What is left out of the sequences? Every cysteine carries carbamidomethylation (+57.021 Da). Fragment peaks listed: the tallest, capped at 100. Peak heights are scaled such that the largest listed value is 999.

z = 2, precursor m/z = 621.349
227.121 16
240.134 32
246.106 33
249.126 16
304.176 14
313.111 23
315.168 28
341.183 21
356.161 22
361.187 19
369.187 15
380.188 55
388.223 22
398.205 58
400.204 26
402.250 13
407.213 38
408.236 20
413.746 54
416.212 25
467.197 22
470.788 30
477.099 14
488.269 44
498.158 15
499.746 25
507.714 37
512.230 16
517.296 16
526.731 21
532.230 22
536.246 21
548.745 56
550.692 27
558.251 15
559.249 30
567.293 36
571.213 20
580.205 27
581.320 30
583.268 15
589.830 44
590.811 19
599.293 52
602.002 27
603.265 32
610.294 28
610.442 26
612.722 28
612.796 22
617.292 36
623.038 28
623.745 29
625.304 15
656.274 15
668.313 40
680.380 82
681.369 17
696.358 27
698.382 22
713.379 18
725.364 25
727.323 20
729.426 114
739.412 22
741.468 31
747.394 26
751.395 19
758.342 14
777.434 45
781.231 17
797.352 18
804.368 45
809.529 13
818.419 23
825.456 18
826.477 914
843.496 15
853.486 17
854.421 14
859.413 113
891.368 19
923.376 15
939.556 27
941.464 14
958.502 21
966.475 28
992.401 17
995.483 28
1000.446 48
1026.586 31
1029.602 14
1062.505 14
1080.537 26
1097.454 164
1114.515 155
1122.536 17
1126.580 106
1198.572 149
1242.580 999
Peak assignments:
mz,ion
729.43,y7+
826.48,y8+ +P
413.75,y8++
939.56,y9+ +L
1026.59,y10+ +S
416.21,b5+
854.42,b10+
398.21,b5-H2O+
246.11,internal TGS
Top hit: GTGSLPGANVQIK 0.45

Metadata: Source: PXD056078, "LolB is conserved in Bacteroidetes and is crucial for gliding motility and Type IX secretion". The sample was obtained from Flavobacterium johnsoniae. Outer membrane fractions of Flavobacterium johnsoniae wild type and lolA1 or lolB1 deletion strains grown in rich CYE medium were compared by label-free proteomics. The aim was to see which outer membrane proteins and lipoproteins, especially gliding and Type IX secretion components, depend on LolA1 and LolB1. Enzyme: trypsin. Spectra were acquired on timsTOF Pro.